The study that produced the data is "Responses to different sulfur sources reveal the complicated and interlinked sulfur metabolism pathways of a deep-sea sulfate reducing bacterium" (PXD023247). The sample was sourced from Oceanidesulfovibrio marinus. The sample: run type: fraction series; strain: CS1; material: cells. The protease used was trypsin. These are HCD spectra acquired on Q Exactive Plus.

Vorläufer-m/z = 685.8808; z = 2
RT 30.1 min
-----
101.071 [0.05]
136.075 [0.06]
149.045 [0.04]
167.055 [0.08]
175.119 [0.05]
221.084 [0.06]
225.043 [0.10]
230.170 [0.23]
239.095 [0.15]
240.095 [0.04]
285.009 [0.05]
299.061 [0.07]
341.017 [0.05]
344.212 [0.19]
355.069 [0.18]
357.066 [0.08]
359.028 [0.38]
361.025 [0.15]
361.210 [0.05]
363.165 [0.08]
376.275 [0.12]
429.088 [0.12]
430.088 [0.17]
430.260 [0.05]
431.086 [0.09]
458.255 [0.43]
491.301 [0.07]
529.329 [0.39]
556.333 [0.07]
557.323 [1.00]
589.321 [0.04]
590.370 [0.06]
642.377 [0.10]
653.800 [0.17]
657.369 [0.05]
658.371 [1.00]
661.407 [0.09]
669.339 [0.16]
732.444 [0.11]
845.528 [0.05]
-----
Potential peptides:
1. YAQYLAAVDK[+229.1629] (0.90)
Theoretical neutral mass: 1369.7445 Da; Explained intensity: 14%; Bond coverage: 7 of 9; Protein's organism: Oceanidesulfovibrio marinus; Order not shown by the fragments: Y1-Q3
Fragment annotation:
mz,ion
101.071,imm(Q)
136.075,imm(Y)
230.170,intact tag
363.165,b3
376.275,y1
491.301,y2
590.370,y3
661.407,y4
732.444,y5
845.528,y6